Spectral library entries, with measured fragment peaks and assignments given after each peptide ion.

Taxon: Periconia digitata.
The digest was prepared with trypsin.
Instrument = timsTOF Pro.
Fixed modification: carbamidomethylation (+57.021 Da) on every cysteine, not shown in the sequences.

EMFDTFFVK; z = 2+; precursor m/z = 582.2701
152.446 1
179.545 1
233.099 2 a2
242.180 1
246.959 1
251.117 1
262.098 2
295.143 1 int FF
311.203 2
320.127 1
334.463 1
364.148 7 int FDT
372.688 2
373.508 1
390.165 2
393.246 7 y3
394.143 1 int MFD
396.190 7 int TFF
404.766 1
422.204 1
447.200 2
449.700 4
452.229 4 y7²⁺
458.169 1
467.210 1
472.253 2
484.218 2
496.258 1
502.226 1
511.215 9 int FDTF
513.303 1
517.756 2 y8²⁺
521.212 2
540.312 19 y4
560.219 4
578.223 1
588.207 8
589.202 3
592.322 1
595.220 2
596.245 1
600.300 1
606.218 7 b5-H2O
610.354 1
614.250 2
624.355 2
626.221 2
630.289 3
640.270 4
641.360 46 y5
652.368 1
656.319 1
658.279 4
671.383 1
679.367 2
681.320 2
684.334 2
694.337 2
703.380 1
707.280 1
707.414 2
709.258 1
725.292 1
735.270 5
738.378 9 y6-H2O
751.295 1
756.391 82 y6
756.671 1
766.353 2
771.305 2 b6
776.154 2
776.431 27
800.400 1
808.428 1
817.343 2
833.438 2
841.423 1
870.529 2
885.443 18 y7-H2O
890.462 4
901.370 1
901.541 1
903.460 100 y7
915.484 2
917.330 1
918.370 1 b7
923.390 1
966.237 2
973.415 3
978.442 1
982.473 2
999.463 1
1005.428 1
1034.509 2 y8
1037.419 2
1077.516 1
1106.523 1
1127.518 8
1185.656 2
1473.544 3
Estimated probability: 99%

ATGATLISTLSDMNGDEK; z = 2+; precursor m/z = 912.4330
273.153 1
384.184 2 b5-H2O
402.195 1 b5
448.193 2 y4
453.215 2
456.262 1
470.277 2
479.259 2
487.284 5 a6
497.270 12 b6-H2O
500.322 1
515.278 10 b6
527.308 2
557.332 2
559.282 1
562.240 2 y5
583.341 3
585.305 1
600.366 4 a7
610.348 11 b7-H2O
628.361 19 b7
667.336 1
693.280 1 y6
697.389 2 b8-H2O
715.389 7 b8
727.400 1
741.437 1
762.366 2 y14²⁺
798.422 6 b9-H2O
801.430 2
806.905 2
808.307 6 y7
816.439 4 b9
894.917 2
895.339 21 y8
929.527 5 b10
1008.426 9 y9
1016.567 2 b11
1025.545 1
1109.475 10 y10
1179.485 2 y11-NH3
1196.507 36 y11
1292.569 2 y12-NH3
1309.591 13 y12
1422.682 5 y13
1524.732 2
1651.806 2 y16
1752.807 3 y17
1769.777 1
1770.780 2
1805.850 26
1810.848 1
1823.864 100 p
Estimated probability: 99%

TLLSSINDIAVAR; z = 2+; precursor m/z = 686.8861
218.083 4
257.097 4
341.161 3
347.206 4
353.181 4
354.124 5
369.154 3
383.192 3
389.173 3
395.159 3
439.192 3
440.279 5
469.200 3
471.257 7 y9-NH3²⁺
484.274 7 b5-H2O
497.310 3
505.263 8
514.251 3
518.747 4
528.781 4
529.342 6 y5
538.263 3
539.328 3
546.205 4
550.746 6
565.275 9
571.309 5 y11-NH3²⁺
573.740 4
589.380 3
594.285 3
598.346 4
600.300 3
608.803 4
613.315 4
616.367 5
617.811 4
625.290 4
627.847 6 y12-NH3²⁺
643.277 4
644.366 8 y6
655.874 3
657.278 4
662.313 7
663.785 4
667.415 3
669.794 6
675.904 3
678.875 15
691.364 3
697.417 3
706.420 3
708.304 3
715.386 4
723.408 7
723.713 4
725.942 4
741.346 6
745.380 5
758.416 35 y7
760.495 3
765.385 3
774.437 4
781.446 8
790.398 3
792.493 3
802.384 4
815.319 4
823.480 3
829.450 8
854.465 3 y8-NH3
862.482 7
871.495 26 y8
878.470 3
880.467 5
895.407 6
915.536 4
917.481 9
948.522 3
958.524 54 y9
959.503 13
973.533 4
977.522 8
1000.521 10
1010.537 6 b10-H2O
1028.653 5
1035.524 3
1045.563 100 y10
1091.481 4
1098.574 10
1102.533 3
1123.629 4
1140.573 24
1146.446 4
1147.606 4
1157.698 13
1158.652 34 y11
1196.654 28
1233.611 16
1269.708 25
1328.658 12
Estimated probability: 99%

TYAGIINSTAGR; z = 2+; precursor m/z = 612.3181
237.120 8 a2
265.114 5 b2
303.165 2
320.158 1
334.135 1
336.152 5 b3
347.171 2
363.665 1
372.211 1
375.164 2 b4-H2O
393.173 8 b4
404.220 5 y4
459.230 1
462.240 2
463.264 2
464.172 1
469.234 1
478.263 7 a5
488.245 4 b5-H2O
489.731 1
491.251 9 y5
506.255 9 b5
531.278 2
561.797 1 y11²⁺
562.288 2
573.325 1
588.268 3 y6-NH3
590.307 2
592.277 6
601.329 3 b6-H2O
603.308 6 p-H2O²⁺
603.798 11 p-NH3²⁺
605.294 44 y6
616.263 3
618.333 2
620.323 6
633.283 2
643.262 1
657.333 2
691.336 5
700.368 1 y7-H2O
701.368 3
706.307 1
717.327 1
718.378 84 y7
726.330 1
729.344 2
733.367 5 b7
743.385 1
820.391 10
831.464 16 y8
870.441 1
877.421 22
888.484 53 y9
891.423 4
942.497 3 y10-NH3
959.521 100 y10
964.508 1
988.466 2
1006.440 9
1024.487 34
1025.220 1
1077.481 2
1084.469 1
1105.537 3 y11-NH3
1122.590 2 y11
1132.577 1
1134.526 4
1135.515 1
1151.600 2
1223.616 18
1920.535 1
Estimated probability: 99%